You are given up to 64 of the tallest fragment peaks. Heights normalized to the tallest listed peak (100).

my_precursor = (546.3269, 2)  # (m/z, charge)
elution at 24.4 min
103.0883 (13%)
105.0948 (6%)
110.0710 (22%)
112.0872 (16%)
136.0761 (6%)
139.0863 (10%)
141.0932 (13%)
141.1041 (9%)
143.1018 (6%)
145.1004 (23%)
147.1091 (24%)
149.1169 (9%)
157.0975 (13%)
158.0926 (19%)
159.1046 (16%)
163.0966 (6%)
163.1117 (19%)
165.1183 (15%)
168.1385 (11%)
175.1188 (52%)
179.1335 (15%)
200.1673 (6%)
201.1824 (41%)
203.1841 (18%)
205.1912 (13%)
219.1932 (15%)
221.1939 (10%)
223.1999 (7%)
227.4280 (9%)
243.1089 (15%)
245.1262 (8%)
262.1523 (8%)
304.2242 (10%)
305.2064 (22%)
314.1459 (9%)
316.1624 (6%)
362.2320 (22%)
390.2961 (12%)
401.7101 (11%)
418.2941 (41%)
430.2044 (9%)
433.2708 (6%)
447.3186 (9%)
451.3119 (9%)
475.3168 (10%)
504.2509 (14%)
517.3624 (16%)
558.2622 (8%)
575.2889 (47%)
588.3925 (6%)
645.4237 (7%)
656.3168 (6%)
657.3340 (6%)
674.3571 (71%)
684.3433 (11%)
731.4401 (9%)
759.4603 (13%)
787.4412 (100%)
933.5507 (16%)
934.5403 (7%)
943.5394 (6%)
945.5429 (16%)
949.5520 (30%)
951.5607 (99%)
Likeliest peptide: (itraq8)-IVAGNASR, probability 99%
PTMs: an iTRAQ 8-plex tag on the N-terminus | Molecular formula: C39[13C]7H82N15[15N]O14 | Theoretical neutral mass: 1090.6402 Da | Precursor mass error: -0.8 ppm | Intensity explained: 34% | Source protein: Ribose-5-phosphate isomerase (RPIA, A0A452EW62) | Protein positions: 180-187 | Protein's organism: Capra hircus | Neutral mass: 1090.639 Da | Residues the ladder does not order: none
Interpreted peaks:
y1 175.1188
y2 262.1523
y5 504.2509
y6 575.2889
y7 674.3571
b1 418.2941
b2 517.3624
b3 588.3925
b4 645.4237
b5 759.4603
y1-NH3 158.0926
y2-NH3 245.1262
y3-NH3 316.1624
y4-NH3 430.2044
y6-NH3 558.2622
y7-NH3 657.3340
a1 390.2961
int(AGN) 243.1089
int(AGNA) 314.1459
immonium R-NH3 112.0872

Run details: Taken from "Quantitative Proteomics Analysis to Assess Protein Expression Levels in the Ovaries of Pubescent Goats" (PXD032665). The sample analysed here came from Capra hircus. Sample details: strain: Anhui white goat; material: ovary; itraq mix: prepubertal and pubertal ovaries. Proteins were proteolysed with trypsin. Data were collected on Q Exactive HF.